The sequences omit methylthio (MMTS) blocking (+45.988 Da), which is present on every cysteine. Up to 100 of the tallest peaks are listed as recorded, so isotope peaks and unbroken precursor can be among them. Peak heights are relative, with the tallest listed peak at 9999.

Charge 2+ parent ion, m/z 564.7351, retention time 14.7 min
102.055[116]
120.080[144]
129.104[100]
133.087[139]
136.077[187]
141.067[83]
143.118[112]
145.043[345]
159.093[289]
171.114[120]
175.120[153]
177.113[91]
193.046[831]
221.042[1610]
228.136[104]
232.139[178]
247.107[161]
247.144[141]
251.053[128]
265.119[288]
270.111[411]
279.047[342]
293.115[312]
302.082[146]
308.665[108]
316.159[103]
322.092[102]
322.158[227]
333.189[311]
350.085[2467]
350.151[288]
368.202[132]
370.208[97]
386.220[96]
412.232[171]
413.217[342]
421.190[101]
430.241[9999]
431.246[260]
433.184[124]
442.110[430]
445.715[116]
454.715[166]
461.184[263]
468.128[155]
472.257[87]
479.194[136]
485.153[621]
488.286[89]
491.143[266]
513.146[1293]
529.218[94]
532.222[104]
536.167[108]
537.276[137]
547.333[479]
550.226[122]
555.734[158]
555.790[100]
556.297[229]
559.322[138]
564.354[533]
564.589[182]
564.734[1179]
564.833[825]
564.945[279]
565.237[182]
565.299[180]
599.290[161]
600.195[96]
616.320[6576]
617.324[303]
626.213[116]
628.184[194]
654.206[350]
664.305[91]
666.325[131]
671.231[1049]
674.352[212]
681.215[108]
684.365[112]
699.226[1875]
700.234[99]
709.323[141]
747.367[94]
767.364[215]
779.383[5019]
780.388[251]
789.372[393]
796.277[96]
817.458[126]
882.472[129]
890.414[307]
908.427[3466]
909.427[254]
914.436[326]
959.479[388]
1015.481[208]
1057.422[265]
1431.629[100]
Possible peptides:
- ACEYWPTGR (prob. 0.99)
PTMs: only the fixed ones
Calculated mass: 1127.4528 Da
Precursor error: +2.5 ppm
Matched intensity: 81%
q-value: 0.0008
Observed mass: 1127.456 Da
Matched peaks:
- y4, 430.24
- y5, 616.32
- y6, 779.38
- y7, 908.43
- b3, 350.09
- b5, 699.23
- b2, 221.04
- b4, 513.15
- p²⁺, 564.73
- a5, 671.23
- a2, 193.05
- a4, 485.15
- int CEY, 442.11
- int CE, 279.05
- y4-NH3, 413.22
- int EY, 293.12
- y3, 333.19
- y7-H2O, 890.41
- y5 isotope, 617.32
- imm W, 159.09
- int EY-CO, 265.12
- int YW, 350.15
- y8, 1057.42
- int EYW-H2O, 461.18
- y4 isotope, 431.25
- y7 isotope, 909.43
- y6 isotope, 780.39
- int YW-CO, 322.16
- imm Y, 136.08
- p²⁺ isotope, 565.24
- y2, 232.14
- y4-H2O, 412.23
- y7²⁺, 454.72
- y5-NH3, 599.29
- p-H2O²⁺, 555.73
- y1, 175.12
- int EYW, 479.19
- int CE-CO, 251.05
- imm E, 102.06
- y7-H2O²⁺, 445.72
- y5²⁺, 308.67
- b5-H2O, 681.22
- y3-NH3, 316.16
- a3, 322.09
- b5 isotope, 700.23
- b6, 796.28
- y8²⁺, 529.22
Likely co-fragmented peptide: GLGLDDALEAR, charge 2, m/z 565.30; its peaks: b2 171.11, b3 228.14, y4 488.29, y5 559.32, y7 789.37, y9 959.48

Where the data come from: Biological source: Trypanosoma brucei. Sample details: strain: procyclic form; material: cells; genotype: N-terminal BioID2 fusion of TbUnc119 (3HA-BioID2-TbUnc119), cumate-inducible; treatment: proximity biotinylation bait: TbUnc119; extract: streptavidin affinity-purified biotinylated proteins, on-bead trypsin digest. The protease used was trypsin. The mass spectrometer used for acquisition was TripleTOF 5600.